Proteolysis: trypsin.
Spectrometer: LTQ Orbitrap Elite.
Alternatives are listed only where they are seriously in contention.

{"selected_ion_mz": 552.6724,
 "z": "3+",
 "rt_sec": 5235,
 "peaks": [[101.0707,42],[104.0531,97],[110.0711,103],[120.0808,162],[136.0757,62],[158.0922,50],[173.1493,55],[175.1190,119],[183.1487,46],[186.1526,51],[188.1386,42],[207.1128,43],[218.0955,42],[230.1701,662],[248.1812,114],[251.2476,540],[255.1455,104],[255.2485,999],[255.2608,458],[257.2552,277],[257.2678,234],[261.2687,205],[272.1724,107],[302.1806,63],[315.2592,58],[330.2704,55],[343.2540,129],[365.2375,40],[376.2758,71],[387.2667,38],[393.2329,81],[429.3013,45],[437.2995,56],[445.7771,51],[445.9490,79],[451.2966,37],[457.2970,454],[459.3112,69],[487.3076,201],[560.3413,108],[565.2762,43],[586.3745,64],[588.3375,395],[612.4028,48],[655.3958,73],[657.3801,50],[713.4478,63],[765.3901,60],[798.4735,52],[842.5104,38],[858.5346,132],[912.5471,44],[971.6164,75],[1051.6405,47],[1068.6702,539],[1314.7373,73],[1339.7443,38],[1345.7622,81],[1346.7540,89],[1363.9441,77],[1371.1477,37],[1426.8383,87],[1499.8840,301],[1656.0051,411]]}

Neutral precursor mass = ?
1654.995 Da, calculated as (m/z − 1.00728) × 3.

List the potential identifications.
(tmt)-LNMPIQTK(tmt)PR - high

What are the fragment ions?
175.1190: y1
272.1724: y2
858.5346: y5
971.6164: y6
1068.6702: y7
657.3801: y9^2
343.2540: b1
457.2970: b2
588.3375: b3
798.4735: b5
158.0922: y1-NH3
255.1455: y2-NH3
612.4028: y3-NH3
713.4478: y4-NH3
1051.6405: y7-NH3
315.2592: a1
429.3013: a2
560.3413: a3
1656.0051: precursor
101.0707: imm Q
104.0531: imm M
230.1701: intact tag

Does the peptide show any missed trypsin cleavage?
There are none.

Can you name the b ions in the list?
b1, b2, b3 and b5.